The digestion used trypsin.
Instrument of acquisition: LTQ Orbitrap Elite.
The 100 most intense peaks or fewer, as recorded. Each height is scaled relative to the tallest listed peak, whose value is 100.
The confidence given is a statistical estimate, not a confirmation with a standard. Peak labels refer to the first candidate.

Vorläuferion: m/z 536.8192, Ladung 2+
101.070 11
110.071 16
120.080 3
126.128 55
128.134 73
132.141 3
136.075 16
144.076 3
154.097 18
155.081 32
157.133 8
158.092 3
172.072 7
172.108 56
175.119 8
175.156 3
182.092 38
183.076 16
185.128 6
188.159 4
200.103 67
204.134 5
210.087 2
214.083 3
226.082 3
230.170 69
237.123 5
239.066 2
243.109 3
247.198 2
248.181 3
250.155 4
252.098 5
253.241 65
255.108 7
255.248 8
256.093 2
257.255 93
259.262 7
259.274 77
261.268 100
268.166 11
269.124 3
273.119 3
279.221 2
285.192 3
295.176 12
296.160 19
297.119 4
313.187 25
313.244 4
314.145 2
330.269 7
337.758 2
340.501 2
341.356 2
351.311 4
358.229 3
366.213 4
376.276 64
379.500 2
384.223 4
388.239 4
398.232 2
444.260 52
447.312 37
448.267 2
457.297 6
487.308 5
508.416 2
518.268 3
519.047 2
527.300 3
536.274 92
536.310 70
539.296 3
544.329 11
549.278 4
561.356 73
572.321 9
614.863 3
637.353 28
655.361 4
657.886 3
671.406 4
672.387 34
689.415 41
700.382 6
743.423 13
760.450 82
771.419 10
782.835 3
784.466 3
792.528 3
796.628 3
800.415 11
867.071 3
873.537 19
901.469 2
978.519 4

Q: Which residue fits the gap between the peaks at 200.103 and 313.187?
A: Gap 113.084: leucine or isoleucine (L/I), residue mass 113.084.

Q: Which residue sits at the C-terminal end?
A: Lysine [K].

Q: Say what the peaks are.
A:
y1 376.276
y2 447.312
y3 561.356
y4 689.415
y5 760.450
y6 873.537
b2 200.103
b3 313.187
b4 384.223
y3-NH3 544.329
y4-H2O 671.406
y4-NH3 672.387
y5-NH3 743.423
b2-H2O 182.092
b2-NH3 183.076
b3-H2O 295.176
b3-NH3 296.160
b4-H2O 366.213
a1 101.070
a2 172.108
a3 285.192
int AI-CO 157.133
int AI 185.128
int QN 243.109
int AQN 314.145
cleaved tag 230.170
reporter 126.128
reporter 128.134

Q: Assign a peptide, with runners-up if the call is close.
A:
1) QAIAQNAK[+229.1629] | very strong, 99%

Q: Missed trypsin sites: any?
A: No missed cleavages.

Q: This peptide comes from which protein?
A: VWFA domain-containing protein (MGAL_10B016236, A0A8B6HHW3), residues 641 to 648; number of other genes with the same peptide: 1.

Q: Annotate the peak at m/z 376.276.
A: That's y1 at m/z 376.276, in other words the last residue (K), charge 1+.